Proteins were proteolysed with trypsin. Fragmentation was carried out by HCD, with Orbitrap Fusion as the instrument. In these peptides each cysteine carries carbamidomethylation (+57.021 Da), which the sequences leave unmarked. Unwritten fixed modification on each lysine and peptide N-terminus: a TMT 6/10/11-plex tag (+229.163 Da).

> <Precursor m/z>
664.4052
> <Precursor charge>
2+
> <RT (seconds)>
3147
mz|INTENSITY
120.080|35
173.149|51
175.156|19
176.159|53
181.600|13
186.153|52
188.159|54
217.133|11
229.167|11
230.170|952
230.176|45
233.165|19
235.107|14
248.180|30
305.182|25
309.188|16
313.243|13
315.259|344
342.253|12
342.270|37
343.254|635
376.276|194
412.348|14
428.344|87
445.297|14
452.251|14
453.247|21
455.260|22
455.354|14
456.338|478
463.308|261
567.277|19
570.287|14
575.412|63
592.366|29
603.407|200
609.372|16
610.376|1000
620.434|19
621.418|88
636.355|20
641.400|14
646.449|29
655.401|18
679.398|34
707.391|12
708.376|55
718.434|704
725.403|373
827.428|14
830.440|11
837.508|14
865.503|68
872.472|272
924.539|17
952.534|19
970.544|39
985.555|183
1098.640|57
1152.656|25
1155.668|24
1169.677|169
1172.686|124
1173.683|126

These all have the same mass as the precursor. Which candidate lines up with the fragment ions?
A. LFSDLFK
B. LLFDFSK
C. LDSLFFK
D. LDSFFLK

Which one? B, LLFDFSK. Matching b and y ions: 4 for A, 12 for B, 4 for C and 4 for D.

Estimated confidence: 0.99
Annotation:
y1 +K: 376.276
y2 +S: 463.308
y3 +F: 610.376
y4 +D: 725.403
y5 +F: 872.472
y6 +L: 985.555
b1 +L: 343.254
b2 +L: 456.338
b3 +F: 603.407
b4 +D: 718.434
b5 +F: 865.503
b6 +S: 952.534
y2-H2O: 445.297
y3-H2O: 592.366
y4-H2O: 707.391
y4-NH3: 708.376
a1: 315.259
a2: 428.344
a3: 575.412
a5: 837.508
a6: 924.539
parent-H2O^2+: 655.401
internal FS: 235.107
immonium F: 120.080
cleaved tag: 230.170